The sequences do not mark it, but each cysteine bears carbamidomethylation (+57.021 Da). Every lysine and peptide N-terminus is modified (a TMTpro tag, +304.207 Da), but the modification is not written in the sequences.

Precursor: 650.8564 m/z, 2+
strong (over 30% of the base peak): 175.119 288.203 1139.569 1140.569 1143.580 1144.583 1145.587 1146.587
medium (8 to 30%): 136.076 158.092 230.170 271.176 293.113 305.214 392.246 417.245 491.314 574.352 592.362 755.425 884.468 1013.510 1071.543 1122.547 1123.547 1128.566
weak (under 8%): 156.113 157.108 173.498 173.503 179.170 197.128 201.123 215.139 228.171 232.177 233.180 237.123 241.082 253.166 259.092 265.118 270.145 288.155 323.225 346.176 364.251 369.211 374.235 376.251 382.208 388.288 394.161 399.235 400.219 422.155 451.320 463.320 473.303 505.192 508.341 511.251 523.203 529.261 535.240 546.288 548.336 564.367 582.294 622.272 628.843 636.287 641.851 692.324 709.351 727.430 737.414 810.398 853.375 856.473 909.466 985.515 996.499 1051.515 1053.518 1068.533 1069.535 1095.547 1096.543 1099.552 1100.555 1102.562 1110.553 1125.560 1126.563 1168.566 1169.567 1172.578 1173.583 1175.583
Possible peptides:
1. SVTYEELR - near certain
Modifications: only the fixed ones; Formula: C51[13C]7H94N12[15N]2O19; Intensity explained: 51%; Protein match: OCIA domain-containing protein 1 (Ociad1, Q5XIG4); Species: Rattus norvegicus; Order not fixed by the main ion series: none
Ions assigned: [(136.076, "Imm-Y"), (157.108, "y1-H2O"), (158.092, "y1-NH3"), (175.119, "y1"), (201.123, "int VT"), (237.123, "int TY-CO"), (241.082, "int EE-H2O"), (259.092, "int EE"), (265.118, "int TY"), (271.176, "y2-NH3"), (288.203, "y2"), (293.113, "int YE"), (305.214, "cleaved tag"), (346.176, "y5-H2O 2+"), (364.251, "a1"), (392.246, "b1"), (394.161, "int TYE"), (399.235, "y3-H2O"), (400.219, "y3-NH3"), (417.245, "y3"), (422.155, "int YEE"), (463.320, "a2"), (473.303, "b2-H2O"), (491.314, "b2"), (523.203, "int TYEE"), (529.261, "y4-NH3"), (535.240, "int YEEL"), (546.288, "y4"), (564.367, "a3"), (574.352, "b3-H2O"), (592.362, "b3"), (641.851, "precursor-H2O 2+"), (692.324, "y5-NH3"), (709.351, "y5"), (727.430, "a4"), (737.414, "b4-H2O"), (755.425, "b4"), (810.398, "y6"), (856.473, "a5"), (884.468, "b5"), (909.466, "y7"), (985.515, "a6"), (1013.510, "b6")]

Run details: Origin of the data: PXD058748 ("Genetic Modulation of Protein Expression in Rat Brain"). Sample source (organism): Rattus norvegicus. Peptides were generated by digestion with trypsin. Instrument used: Orbitrap Fusion. Fragmentation used: HCD.